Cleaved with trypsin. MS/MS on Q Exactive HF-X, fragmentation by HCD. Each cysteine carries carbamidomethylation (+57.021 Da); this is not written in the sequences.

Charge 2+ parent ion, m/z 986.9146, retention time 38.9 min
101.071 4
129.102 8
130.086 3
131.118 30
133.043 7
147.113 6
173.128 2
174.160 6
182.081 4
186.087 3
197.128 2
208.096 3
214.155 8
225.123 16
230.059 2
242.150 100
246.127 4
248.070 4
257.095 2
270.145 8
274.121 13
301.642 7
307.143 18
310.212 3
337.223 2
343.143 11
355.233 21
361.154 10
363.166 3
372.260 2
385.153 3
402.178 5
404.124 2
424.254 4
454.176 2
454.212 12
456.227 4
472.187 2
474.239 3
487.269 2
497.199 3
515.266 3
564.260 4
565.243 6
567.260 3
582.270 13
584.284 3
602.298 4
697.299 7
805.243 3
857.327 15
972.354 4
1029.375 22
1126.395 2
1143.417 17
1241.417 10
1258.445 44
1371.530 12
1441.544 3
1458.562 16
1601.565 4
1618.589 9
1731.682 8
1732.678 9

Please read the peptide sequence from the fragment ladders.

At charge 2+, a precursor m/z of 986.9146 gives a neutral mass of 1971.815 Da.

The y ladder begins at 19.018 (water plus a proton) and is read from the C-terminus:
y1 147.113: +128.095 = K
y2 307.143: +160.030 = C(+57.02)
y3 454.212: +147.069 = F
y4 582.270: +128.058 = Q
y5 697.299: +115.029 = D
y6 857.327: +160.028 = C(+57.02)
y7 972.354: +115.027 = D
y8 1029.375: +57.021 = G
y9 1143.417: +114.042 = N
y10 1258.445: +115.028 = a mass that would fit D
y11 1371.530: +113.085 = L/I
y12 1458.562: +87.032 = S
y13 1618.589: +160.027 = C(+57.02)
y14 1731.682: +113.093 = L/I
The whole peptide (MH+) lies 241.14 above the last y ion, matching a gap (could be L/I + Q, in either order)

b ladder as read from the N-terminus, with a proton (1.007) as the base:
b2 242.150: +241.143 = a gap (could be L/I + Q, in either order)
b3 355.233: +113.083 = L/I
b4 515.266: +160.033 = C(+57.02)
b5 602.298: +87.032 = S

Together the steps give [241.143 Da]LCSL[115.028 Da]NGDCDQFCK, with each open stretch written as its mass. L stands for leucine or isoleucine, which have the same mass.

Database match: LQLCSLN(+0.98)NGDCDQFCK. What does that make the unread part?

241.143 Da is LQ, whose residues add up to 241.143.
115.028 Da is N(+0.98), whose residues add up to 115.027.
Calculated mass 1971.812 Da; observed 1971.815 Da.

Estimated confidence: 90%
Also possible: LQLCSLNN(+0.98)GDCDQFCK (prob. 5%)
Annotation (best match): 242.150 b2 | 1258.445 y10 | 1029.375 y8 | 355.233 b3 | 307.143 y2 | 1143.417 y9 | 1458.562 y12 | 225.123 b2-NH3 | 857.327 y6 | 274.121 LC internal | 582.270 y4 | 454.212 y3 | 1371.530 y11 | 343.143 LCS-H2O internal | 361.154 LCS internal | 1241.417 y10-NH3 | 1732.678 y14 M+1 | 1618.589 y13 | 129.102 y1-H2O | 1731.682 y14 | 214.155 a2 | 133.043 immonium C(cam) | 697.299 y5 | 147.113 y1 | 565.243 y4-NH3 | 402.178 QLC internal | 248.070 CS internal | 602.298 b5 | 246.127 LC-CO internal | 972.354 y7 | 1601.565 y13-NH3 | 101.071 immonium Q | 564.260 y4-H2O | 584.284 b5-H2O | 130.086 y1-NH3 | 474.239 LCSL internal | 1441.544 y12-NH3 | 515.266 b4 | 1126.395 y9-NH3 | 404.124 CDQ internal | 487.269 a4 | 230.059 CS-H2O internal | 337.223 b3-H2O